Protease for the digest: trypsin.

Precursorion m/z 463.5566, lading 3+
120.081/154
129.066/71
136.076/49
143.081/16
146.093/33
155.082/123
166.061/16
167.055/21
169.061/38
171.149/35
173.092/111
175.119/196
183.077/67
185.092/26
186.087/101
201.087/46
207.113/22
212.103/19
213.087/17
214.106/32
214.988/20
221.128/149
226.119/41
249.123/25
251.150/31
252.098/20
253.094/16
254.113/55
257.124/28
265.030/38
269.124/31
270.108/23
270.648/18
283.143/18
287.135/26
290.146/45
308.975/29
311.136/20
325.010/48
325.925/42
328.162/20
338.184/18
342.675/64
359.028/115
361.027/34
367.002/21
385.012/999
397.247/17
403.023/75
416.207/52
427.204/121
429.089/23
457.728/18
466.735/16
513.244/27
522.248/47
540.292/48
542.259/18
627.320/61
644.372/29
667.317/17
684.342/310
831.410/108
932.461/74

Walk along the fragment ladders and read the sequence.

The precursor sits at m/z 463.5566 with charge 3+, so the neutral mass is 1387.648 Da.

Here is the y series, read from the C-terminus and starting from water plus a proton (19.018):
y1 175.119: +156.101 = R
y2 290.146: +115.027 = D
y3 427.204: +137.058 = H
y4 540.292: +113.088 = L/I
y5 627.320: +87.028 = S
y6 684.342: +57.022 = G
y7 831.410: +147.068 = F
y8 932.461: +101.051 = T
From the final y ion to the whole peptide (MH+): 456.19 = a stretch of undetermined residues

Combined: <456.19>TFGSLHDR. These steps give only the mass of each gap. L is written for L/I.

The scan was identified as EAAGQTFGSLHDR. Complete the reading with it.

456.19 Da is EAAGQ, whose residues add up to 456.197.
The peptide's calculated mass is 1387.648 Da.

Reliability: 99%
What each peak is:
- 175.119: y1
- 290.146: y2
- 427.204: y3
- 214.106: y3^2+
- 540.292: y4
- 270.648: y4^2+
- 627.320: y5
- 684.342: y6
- 342.675: y6^2+
- 831.410: y7
- 416.207: y7^2+
- 932.461: y8
- 466.735: y8^2+
- 201.087: b2
- 667.317: y6-NH3
- 457.728: y8-H2O^2+
- 522.248: y9-NH3^2+
- 183.077: b2-H2O
- 254.113: b3-H2O
- 311.136: b4-H2O
- 173.092: a2
- 257.124: AGQ internal
- 269.124: GQT-H2O internal
- 287.135: GQT internal
- 328.162: AAGQ internal
- 338.184: SLH internal
- 120.081: imm F